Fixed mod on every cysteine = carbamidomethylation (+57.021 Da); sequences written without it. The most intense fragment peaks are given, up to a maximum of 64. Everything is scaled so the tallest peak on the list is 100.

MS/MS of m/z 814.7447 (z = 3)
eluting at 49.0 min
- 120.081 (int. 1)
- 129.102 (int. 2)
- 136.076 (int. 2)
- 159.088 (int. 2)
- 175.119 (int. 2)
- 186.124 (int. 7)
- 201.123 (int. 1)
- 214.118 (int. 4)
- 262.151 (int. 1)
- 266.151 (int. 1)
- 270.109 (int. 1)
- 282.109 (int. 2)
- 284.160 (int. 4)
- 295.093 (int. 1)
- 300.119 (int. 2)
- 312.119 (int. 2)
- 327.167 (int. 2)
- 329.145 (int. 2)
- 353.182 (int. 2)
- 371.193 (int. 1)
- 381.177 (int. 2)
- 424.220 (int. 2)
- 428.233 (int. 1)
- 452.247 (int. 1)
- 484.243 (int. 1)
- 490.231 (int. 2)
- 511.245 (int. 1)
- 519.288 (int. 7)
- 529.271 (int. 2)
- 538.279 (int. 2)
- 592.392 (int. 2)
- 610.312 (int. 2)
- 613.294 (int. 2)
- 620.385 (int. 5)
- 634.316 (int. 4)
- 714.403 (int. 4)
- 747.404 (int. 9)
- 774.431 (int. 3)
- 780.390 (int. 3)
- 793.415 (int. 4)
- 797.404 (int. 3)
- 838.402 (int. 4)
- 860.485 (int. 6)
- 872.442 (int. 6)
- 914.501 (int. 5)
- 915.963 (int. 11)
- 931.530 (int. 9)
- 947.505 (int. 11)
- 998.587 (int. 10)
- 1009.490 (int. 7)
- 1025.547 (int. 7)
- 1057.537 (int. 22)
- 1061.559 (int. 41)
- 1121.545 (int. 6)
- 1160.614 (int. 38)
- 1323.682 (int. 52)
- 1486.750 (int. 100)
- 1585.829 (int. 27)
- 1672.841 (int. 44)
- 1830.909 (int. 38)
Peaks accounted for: 136.076: imm Y, 175.119: y1, 186.124: a2, 201.123: int. SL, 214.118: b2, 262.151: y2, 266.151: int. PSV-18, 282.109: int. DPS-18, 284.160: int. PSV, 300.119: int. DPS, 312.119: b3-17, 329.145: b3, 371.193: int. PSVS, 519.288: y4, 634.316: y5, 747.404: y6, 793.415: y13(2+), 860.485: y7, 872.442: y15(2+), 915.963: y16(2+), 947.505: y8, 1057.537: y19(2+), 1061.559: y9, 1160.614: y10, 1323.682: y11, 1486.750: y12, 1585.829: y13, 1672.841: y14, 1830.909: y16
Shortlist:
1) NVDPSVSASVYYVNSLLDKESR, 99%
Modified residues: none
Formula: C106H168N28O38
Precursor mass error: +2.0 ppm
Explained intensity: 82%
Source protein: PCI domain-containing protein (PPAR00522_LOCUS22308, A0A7S0YXQ5)
Location: 155-176
Precursor neutral mass: 2441.212 Da

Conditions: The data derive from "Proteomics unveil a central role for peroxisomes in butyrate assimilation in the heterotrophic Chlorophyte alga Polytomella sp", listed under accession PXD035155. Source species: Polytomella sp. SAG 198.80. The sample: strain: SAG 198.80; material: cells; medium: HBP medium with butyrate (1 gC/L); time: exponential growth phase. Protease used: trypsin. For these measurements the instrument was Q Exactive HF.